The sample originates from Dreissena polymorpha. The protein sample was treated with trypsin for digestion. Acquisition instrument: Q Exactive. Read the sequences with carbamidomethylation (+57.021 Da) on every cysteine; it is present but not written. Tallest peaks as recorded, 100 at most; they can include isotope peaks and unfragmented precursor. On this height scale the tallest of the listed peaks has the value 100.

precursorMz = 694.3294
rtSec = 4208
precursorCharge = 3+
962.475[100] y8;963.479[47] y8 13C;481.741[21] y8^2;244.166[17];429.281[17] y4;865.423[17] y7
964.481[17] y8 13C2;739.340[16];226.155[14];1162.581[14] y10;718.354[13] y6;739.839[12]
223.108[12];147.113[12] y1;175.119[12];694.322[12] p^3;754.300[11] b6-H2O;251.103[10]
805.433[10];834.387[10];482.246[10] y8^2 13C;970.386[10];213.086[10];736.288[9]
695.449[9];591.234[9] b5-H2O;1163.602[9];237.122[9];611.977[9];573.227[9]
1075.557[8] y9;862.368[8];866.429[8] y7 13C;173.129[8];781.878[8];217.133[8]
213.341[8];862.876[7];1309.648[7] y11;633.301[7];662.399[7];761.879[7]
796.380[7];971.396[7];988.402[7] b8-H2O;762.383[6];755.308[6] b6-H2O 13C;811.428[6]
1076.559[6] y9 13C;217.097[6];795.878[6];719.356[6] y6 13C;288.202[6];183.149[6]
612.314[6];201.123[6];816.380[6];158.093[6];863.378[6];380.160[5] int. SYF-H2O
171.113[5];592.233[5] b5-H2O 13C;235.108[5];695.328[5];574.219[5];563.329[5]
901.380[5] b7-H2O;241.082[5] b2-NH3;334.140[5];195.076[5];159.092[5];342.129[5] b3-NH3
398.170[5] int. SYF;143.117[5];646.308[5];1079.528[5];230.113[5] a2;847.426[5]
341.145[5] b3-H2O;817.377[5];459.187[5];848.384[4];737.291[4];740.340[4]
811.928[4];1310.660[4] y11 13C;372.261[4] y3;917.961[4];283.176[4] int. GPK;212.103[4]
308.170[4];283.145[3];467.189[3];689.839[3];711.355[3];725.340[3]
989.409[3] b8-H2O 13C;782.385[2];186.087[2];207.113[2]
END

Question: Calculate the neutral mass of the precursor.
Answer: (m/z − 1.00728) × 3 = 2079.966 Da.

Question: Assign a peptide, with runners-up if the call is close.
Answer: QETYSYFSLPFCEGPKK
Estimated confidence: good
Next best: none

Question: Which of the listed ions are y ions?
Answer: y1, y3, y4, y6, y7, y8, y9, y10 and y11.

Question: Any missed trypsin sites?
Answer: The missed-cleavage count is 1, with no cut after K16.

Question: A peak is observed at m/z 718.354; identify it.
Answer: The ion y6 accounts for m/z 718.354: the last 6 residues (CEGPKK), charge 1+.

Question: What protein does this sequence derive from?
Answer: Transmembrane 9 superfamily member (DPMN_025540, A0A9D4LTG3), residues 44 to 60.